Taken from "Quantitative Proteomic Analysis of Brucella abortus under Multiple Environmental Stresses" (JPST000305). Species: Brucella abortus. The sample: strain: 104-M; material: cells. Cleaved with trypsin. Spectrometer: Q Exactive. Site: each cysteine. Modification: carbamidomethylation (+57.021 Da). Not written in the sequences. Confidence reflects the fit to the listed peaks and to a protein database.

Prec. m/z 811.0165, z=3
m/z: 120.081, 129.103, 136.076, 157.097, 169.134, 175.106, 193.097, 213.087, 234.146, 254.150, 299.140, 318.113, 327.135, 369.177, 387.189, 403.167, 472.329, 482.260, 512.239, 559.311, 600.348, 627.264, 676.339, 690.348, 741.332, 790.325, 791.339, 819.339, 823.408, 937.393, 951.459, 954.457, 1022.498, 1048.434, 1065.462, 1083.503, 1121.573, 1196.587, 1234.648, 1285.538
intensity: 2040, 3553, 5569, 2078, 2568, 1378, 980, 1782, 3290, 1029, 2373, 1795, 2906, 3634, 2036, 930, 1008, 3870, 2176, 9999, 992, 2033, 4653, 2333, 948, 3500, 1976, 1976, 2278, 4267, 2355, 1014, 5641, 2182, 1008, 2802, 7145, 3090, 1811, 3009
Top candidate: AMDVCEIMPVGYQFYDYDSK
Confidence: firm, 99%
Elemental formula: C108H155N23O35S3
Monoisotopic mass: 2430.0218 Da
Share of listed intensity explained: 38%
Organism: Brucella abortus
Precursor neutral mass: 2430.028 Da
Order taken from the database: A1-D3, V4-I7, P9-V10, G11-Y12, Y17-D18, S19-K20
Fragment annotation:
234.146	y2+
512.239	y4+
627.264	y5+
790.325	y6+
937.393	y7+
1065.462	y8+
1285.538	y10+
741.332	y12++
318.113	b3+
819.339	b7+
129.103	y1-H2O+
1048.434	y8-NH3+
791.339	a7+
254.150	internal-PVG
403.167	internal-CEI
120.081	F immonium
136.076	Y immonium
Another precursor seems to contribute: GVETIVANFMPSVEK, charge 2, m/z 810.92; its peaks: b2+ 157.097, b4+ 387.189, y5+ 559.311, y6+ 690.348, y8+ 951.459, y9+ 1022.498, y10+ 1121.573, y11+ 1234.648